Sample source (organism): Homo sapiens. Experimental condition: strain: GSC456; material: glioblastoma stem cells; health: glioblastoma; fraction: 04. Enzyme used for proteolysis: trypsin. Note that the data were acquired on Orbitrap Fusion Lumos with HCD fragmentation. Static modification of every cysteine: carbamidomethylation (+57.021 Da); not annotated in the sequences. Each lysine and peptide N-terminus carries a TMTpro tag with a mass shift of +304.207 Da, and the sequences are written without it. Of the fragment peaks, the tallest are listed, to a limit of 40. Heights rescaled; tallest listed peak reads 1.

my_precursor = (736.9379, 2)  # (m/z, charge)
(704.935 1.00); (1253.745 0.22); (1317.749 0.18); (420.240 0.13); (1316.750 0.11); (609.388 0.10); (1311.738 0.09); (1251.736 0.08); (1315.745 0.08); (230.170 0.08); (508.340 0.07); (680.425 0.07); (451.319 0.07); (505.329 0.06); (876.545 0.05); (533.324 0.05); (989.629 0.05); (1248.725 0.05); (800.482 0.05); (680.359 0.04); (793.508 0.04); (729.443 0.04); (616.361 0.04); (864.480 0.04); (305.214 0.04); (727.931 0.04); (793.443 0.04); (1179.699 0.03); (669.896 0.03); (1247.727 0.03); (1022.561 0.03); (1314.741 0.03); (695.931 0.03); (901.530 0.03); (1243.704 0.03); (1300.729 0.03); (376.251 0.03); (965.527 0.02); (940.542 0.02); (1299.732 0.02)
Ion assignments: {"305.21": "whole tag", "420.24": "b1", "451.32": "y1", "505.33": "a2", "508.34": "y2", "533.32": "b2", "609.39": "y3", "616.36": "b3-CH4SO", "680.36": "b3", "680.43": "y4", "704.94": "precursor-CH4SO++", "727.93": "precursor-H2O++", "729.44": "b4-CH4SO", "793.44": "b4", "793.51": "y5", "800.48": "b5-CH4SO", "864.48": "b5", "876.55": "y6-CH4SO", "901.53": "b6-CH4SO", "940.54": "y6", "965.53": "b6", "989.63": "y7-CH4SO"}
First choice: DIM[+15.9949]LATGK
How sure: 0.99
Modified residues: oxidation on M3 | Chemical formula: C52[13C]14H115N11[15N]4O19S | Precursor error: +3.2 ppm | Matched intensity: 64% | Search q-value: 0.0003 | Protein match: Fatty acid synthase (FASN, P49327) | Taxon: Homo sapiens | Stretches of unproven order: none